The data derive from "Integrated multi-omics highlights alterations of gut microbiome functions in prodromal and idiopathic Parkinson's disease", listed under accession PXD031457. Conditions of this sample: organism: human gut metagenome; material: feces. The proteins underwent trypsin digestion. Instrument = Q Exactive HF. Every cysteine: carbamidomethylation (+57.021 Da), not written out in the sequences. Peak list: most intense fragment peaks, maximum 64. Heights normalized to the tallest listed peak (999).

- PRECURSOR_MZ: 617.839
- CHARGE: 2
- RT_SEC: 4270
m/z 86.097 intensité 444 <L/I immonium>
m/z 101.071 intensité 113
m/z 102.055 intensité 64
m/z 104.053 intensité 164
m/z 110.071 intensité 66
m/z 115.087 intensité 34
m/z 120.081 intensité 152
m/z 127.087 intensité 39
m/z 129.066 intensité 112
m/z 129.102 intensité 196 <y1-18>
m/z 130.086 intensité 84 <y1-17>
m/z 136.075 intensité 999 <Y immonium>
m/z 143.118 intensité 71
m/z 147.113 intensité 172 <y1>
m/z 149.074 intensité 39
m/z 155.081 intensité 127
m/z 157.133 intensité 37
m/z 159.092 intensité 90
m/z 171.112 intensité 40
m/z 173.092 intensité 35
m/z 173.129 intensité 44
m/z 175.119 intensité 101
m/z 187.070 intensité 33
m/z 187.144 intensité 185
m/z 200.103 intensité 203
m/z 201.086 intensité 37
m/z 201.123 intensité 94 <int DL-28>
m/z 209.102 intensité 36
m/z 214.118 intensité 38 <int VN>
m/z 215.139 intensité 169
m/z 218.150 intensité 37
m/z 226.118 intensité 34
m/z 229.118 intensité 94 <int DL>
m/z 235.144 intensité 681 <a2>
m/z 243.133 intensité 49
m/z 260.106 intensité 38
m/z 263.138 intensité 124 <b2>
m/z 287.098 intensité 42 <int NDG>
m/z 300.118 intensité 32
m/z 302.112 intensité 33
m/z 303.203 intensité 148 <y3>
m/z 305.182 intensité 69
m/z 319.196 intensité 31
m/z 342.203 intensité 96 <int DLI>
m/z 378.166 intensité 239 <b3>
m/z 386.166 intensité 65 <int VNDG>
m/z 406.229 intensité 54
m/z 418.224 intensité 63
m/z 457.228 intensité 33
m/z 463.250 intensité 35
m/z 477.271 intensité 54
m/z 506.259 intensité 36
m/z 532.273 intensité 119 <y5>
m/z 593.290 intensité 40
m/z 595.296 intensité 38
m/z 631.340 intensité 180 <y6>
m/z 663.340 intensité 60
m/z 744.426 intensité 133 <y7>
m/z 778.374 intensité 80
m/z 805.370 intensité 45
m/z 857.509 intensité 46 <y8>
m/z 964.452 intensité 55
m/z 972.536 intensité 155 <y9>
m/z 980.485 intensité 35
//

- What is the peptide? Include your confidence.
    YVDLIVNDGVK, probability 99%

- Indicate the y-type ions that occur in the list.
  y1, y3, y5, y6, y7, y8 and y9.